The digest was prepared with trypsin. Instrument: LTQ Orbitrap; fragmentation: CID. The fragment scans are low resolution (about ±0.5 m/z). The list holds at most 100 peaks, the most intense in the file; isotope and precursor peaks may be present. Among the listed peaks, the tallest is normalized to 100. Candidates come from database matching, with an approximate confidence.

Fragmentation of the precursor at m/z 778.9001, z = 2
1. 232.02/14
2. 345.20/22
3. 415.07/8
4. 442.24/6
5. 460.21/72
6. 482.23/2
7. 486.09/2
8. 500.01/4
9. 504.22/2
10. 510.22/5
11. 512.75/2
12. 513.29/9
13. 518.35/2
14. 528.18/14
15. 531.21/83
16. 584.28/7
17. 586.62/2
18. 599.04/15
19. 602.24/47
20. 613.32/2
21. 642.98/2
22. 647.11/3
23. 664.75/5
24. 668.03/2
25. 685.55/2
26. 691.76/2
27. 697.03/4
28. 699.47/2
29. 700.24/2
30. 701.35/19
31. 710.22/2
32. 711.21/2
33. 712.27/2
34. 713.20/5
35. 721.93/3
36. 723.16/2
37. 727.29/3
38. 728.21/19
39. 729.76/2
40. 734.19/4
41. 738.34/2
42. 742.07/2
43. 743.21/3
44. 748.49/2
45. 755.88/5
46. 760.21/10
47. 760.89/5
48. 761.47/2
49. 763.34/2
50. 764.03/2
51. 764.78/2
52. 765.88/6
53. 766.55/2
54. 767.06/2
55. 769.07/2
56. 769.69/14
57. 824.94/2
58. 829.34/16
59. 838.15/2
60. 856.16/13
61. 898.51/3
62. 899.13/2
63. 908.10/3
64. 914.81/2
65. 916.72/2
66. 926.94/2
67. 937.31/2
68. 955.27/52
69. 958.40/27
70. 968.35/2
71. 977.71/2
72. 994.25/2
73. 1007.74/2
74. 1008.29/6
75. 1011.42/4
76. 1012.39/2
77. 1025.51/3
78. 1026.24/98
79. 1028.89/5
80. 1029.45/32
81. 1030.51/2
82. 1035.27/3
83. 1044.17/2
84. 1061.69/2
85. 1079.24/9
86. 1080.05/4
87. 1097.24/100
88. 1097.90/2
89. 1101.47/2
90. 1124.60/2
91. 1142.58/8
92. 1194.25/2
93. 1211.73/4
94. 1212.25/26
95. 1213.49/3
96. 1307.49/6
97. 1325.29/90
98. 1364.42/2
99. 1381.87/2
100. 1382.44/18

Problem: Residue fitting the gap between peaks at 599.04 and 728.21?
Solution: The step is 129.17; glutamate (E) has residue mass 129.04 and matches it.

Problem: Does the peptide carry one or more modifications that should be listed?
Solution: Nope.

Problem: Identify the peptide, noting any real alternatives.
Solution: DIDALAEQVAADLGR
Estimated confidence: 99%

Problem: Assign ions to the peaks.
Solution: y2 = 232.02 | y3 = 345.20 | y4 = 460.21 | y5 = 531.21 | y6 = 602.24 | y7 = 701.35 | y8 = 829.34 | y9 = 958.40 | y10 = 1029.45 | y11 = 1142.58 | y13++ = 664.75 | b4 = 415.07 | b5 = 528.18 | b6 = 599.04 | b7 = 728.21 | b8 = 856.16 | b9 = 955.27 | b10 = 1026.24 | b11 = 1097.24 | b12 = 1212.25 | b13 = 1325.29 | b14 = 1382.44 | y5-H2O = 513.29 | y6-H2O = 584.28 | y10-H2O = 1011.42 | y11-H2O = 1124.60 | b5-H2O = 510.22 | b7-H2O = 710.22 | b10-H2O = 1008.29 | b11-H2O = 1079.24 | b13-H2O = 1307.49 | precursor-H2O++ = 769.69 | y10 isotope = 1030.51 | b11-H2O isotope = 1080.05

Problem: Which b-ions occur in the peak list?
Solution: b4, b5, b6, b7, b8, b9, b10, b11, b12, b13 and b14.

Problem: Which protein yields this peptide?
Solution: Isoleucine--tRNA ligase (ileS, Q9HN97, Halobacterium salinarum), residues 928 to 942.

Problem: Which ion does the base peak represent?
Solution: m/z 1097.24, ion b11, the first 11 residues (DIDALAEQVAA), charge 1+.